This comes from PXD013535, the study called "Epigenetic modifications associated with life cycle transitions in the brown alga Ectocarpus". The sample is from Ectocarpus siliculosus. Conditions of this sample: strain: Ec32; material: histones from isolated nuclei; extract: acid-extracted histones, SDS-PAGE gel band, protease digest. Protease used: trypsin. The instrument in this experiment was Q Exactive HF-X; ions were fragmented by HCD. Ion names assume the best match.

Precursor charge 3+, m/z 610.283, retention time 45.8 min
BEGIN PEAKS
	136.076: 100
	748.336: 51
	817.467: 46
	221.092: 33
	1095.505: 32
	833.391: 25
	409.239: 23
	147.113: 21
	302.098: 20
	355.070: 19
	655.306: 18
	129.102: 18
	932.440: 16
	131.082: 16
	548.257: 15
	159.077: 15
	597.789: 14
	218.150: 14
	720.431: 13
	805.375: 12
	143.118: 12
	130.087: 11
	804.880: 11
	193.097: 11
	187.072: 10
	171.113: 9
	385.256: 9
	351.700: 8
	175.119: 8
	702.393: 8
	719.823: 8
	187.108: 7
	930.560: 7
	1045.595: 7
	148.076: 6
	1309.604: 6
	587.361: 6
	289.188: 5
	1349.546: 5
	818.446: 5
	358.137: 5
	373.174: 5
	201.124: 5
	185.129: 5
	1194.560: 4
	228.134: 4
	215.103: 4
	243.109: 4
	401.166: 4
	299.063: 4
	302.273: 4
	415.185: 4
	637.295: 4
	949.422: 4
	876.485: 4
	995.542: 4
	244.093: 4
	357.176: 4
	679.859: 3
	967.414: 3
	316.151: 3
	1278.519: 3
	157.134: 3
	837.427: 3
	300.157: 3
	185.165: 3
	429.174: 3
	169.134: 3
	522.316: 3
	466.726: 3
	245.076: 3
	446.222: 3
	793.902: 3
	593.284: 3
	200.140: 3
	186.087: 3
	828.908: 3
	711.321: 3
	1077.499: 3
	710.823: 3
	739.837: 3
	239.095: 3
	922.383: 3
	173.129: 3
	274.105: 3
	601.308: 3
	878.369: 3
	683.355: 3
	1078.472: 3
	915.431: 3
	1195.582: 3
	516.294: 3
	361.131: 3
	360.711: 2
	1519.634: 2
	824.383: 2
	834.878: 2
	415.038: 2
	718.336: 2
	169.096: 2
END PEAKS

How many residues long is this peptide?
Residues: 17.

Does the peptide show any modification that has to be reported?
Modifications to report: none.

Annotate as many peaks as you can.
147.113 = y1 +K | 218.150 = y2 +A | 289.188 = y3 +A | 587.361 = y6 +RAA | 702.393 = y7 +D | 351.700 = y7++ | 932.440 = y9 +DD | 466.726 = y9++ | 1095.505 = y10 +Y | 548.257 = y10++ | 597.789 = y11++ +V | 1309.604 = y12 +D | 655.306 = y12++ | 719.823 = y13++ +E | 748.336 = y14++ +G | 804.880 = y15++ +L | 833.391 = y16++ +G | 221.092 = b2 +YG | 129.102 = y1-H2O | 130.087 = y1-NH3 | 200.140 = y2-H2O | 201.124 = y2-NH3 | 1077.499 = y10-H2O | 1078.472 = y10-NH3 | 710.823 = y13-H2O++ | 824.383 = y16-H2O++ | 193.097 = a2 | 143.118 = int(GL-CO) | 159.077 = int(GE-CO) | 171.113 = int(GL) | 187.072 = int(GE) | 187.108 = int(DV-CO) | 215.103 = int(DV) | 228.134 = int(GLG) | 245.076 = int(ED) | 300.157 = int(LGE) | 302.098 = int(GED) | 357.176 = int(GLGE) | 401.166 = int(GEDV) | 415.185 = int(LGED) | 136.076 = immonium Y | 711.321 = y13-H2O++ isotope | 805.375 = y15++ isotope

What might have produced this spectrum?
YGLGEDVYDDDRAAAAK - near certain, 99%

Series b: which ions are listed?
b2.

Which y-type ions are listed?
y1, y2, y3, y6, y7, y9, y10, y11, y12, y13, y14, y15 and y16.

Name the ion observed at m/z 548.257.
mz=548.257; ion=y10++; description=the last 10 residues (YDDDRAAAAK), charge 2+

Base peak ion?
The ion at m/z 136.076 is immonium Y, corresponding to the immonium ion of tyrosine.